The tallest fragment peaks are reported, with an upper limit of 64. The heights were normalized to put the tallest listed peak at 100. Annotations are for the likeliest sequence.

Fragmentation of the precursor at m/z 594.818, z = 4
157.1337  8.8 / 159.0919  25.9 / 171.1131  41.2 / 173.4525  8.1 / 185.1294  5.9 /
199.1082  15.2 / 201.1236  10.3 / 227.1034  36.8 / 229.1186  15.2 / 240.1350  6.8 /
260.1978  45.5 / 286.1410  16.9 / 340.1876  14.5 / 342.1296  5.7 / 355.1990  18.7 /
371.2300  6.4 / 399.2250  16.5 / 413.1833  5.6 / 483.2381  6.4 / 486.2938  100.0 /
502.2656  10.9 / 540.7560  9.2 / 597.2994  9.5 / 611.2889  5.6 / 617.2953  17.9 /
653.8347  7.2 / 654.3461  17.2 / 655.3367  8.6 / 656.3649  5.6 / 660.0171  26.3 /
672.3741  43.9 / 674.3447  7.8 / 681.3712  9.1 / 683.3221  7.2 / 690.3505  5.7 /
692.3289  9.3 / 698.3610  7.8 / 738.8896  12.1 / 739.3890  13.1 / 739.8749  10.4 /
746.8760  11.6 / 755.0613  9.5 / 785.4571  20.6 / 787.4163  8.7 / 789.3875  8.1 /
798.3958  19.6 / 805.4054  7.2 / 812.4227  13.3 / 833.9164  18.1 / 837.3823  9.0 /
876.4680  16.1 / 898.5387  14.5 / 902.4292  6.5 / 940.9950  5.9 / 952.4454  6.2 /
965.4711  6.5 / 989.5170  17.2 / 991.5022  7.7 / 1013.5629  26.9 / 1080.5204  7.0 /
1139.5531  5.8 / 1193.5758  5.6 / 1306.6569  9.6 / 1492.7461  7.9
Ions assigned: 260.1978 = y_2 +LK; 486.2938 = y_4 +PE; 672.3741 = y_5 +W; 785.4571 = y_6 +L; 898.5387 = y_7 +L; 1013.5629 = y_8 +D; 681.3712 = y_11^2+ +GYK; 738.8896 = y_12^2+ +N[Deamidated]; 812.4227 = y_13^2+ +F; 876.4680 = y_14^2+ +K; 940.9950 = y_15^2+ +E; 989.5170 = y_16^2+ +P; 660.0171 = y_16^3+; 698.3610 = y_17^3+ +D; 755.0613 = y_19^3+ +GL; 171.1131 = b_2 +LG; 399.2250 = b_4 +LD; 739.8749 = b_13^2+; 371.2300 = y_3-H2O; 655.3367 = y_5-NH3; 199.1082 = internal PE-CO; 201.1236 = internal LD-CO; 227.1034 = internal PE; 229.1186 = internal LD; 286.1410 = internal GLD; 340.1876 = internal PEL; 342.1296 = internal DPE; 355.1990 = internal PEK; 413.1833 = internal WPE; 502.2656 = internal PEKF; 617.2953 = internal PEKFN[Deamidated]; 159.0919 = imm W; 739.3890 = y_12^2+ 13C
Sequence: LGLDPEKFN[Deamidated]GYKDLLWPELK
Estimated probability: 0.98
PTMs: deamidation on N9 | Molecular formula: C113H170N24O32 | Intensity explained: 71% | Bonds covered: 15 of 19 | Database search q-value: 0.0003 | Species: Fusobacterium nucleatum | Observed mass: 2375.243 Da | Order not shown by the fragments: G10-K12, P17-E18, L19-K20

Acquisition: Species sampled: Fusobacterium nucleatum subsp. nucleatum ATCC 23726. Sample details: strain: ATCC 23726. Digestion of the proteins employed trypsin. Instrument: Orbitrap Fusion (fragmentation by HCD).